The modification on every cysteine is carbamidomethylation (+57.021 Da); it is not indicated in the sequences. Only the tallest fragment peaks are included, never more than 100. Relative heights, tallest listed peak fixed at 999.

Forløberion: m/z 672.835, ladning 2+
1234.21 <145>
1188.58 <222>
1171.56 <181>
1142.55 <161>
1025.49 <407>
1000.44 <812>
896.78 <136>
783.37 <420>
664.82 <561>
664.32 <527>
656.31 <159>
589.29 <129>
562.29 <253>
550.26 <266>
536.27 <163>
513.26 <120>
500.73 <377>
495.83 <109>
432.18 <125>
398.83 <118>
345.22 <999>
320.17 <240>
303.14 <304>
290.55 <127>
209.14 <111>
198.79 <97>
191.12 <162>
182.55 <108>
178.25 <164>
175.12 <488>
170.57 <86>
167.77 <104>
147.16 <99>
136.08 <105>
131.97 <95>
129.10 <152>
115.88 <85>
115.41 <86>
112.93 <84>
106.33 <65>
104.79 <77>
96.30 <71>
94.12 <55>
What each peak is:
imm Y 136.08
y1 175.12
b2-NH3 303.14
b2 320.17
y3 345.22
b8 2+ 500.73
y9 2+ 513.26
b9 2+ 550.26
b4 562.29
y5 589.29
p-NH3 2+ 664.32
p-NH3 2+ isotope 664.82
y7 783.37
b8 1000.44
y9 1025.49
ID: YRIEGHEDVAR
Match probability: 99%
Calculated monoisotopic mass: 1343.6582 Da; Share of listed intensity explained: 64%; Bond coverage: 6 of 10; Precursor neutral mass: 1343.655 Da

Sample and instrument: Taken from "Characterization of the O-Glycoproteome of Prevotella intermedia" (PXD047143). Taxonomy: Prevotella intermedia ATCC 25611 = DSM 20706. Recorded for this sample: strain: ATCC 25611. The proteins had been digested by trypsin. Measurements were performed with Orbitrap Fusion Lumos as the instrument.